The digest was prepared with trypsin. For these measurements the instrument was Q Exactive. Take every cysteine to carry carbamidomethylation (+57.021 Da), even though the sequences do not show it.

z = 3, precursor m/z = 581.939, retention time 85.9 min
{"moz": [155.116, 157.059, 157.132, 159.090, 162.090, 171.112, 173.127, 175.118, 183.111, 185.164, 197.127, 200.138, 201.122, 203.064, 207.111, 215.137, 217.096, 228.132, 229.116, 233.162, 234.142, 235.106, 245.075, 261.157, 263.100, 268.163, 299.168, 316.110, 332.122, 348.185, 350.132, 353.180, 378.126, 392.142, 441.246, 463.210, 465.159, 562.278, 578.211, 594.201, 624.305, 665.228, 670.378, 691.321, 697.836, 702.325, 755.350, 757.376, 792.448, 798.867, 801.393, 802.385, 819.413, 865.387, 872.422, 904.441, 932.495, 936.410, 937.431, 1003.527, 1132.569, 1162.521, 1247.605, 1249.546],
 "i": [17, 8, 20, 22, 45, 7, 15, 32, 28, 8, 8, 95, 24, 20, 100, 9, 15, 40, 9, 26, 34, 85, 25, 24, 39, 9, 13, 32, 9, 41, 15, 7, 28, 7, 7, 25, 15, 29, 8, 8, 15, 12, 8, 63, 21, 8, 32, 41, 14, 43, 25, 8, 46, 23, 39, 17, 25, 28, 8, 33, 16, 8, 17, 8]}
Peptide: FSDFDEALKEVDNSK 99%
Elemental formula: C76H114N18O29; Theoretical neutral mass: 1742.7999 Da; Intensity explained: 57%; Cleavages seen: 13 of 14; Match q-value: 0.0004; Order taken from the database: S14-K15
Peak identities: int. EV-28 at 201.122, int. SD at 203.064, a2 at 207.111, b2-18 at 217.096, int. EV at 229.116, y2 at 234.142, b2 at 235.106, int. DE at 245.075, int. DF at 263.100, int. DEA at 316.110, b3-18 at 332.122, y3 at 348.185, b3 at 350.132, int. DFD at 378.126, int. FDE at 392.142, y4 at 463.210, int. SDFD at 465.159, y5 at 562.278, y11^2 at 624.305, y6 at 691.321, y12^2 at 697.836, y13^2 at 755.350, y14^2 at 798.867, y7-18 at 801.393, y7-17 at 802.385, y7 at 819.413, y8 at 932.495, y9 at 1003.527, y10 at 1132.569, y11 at 1247.605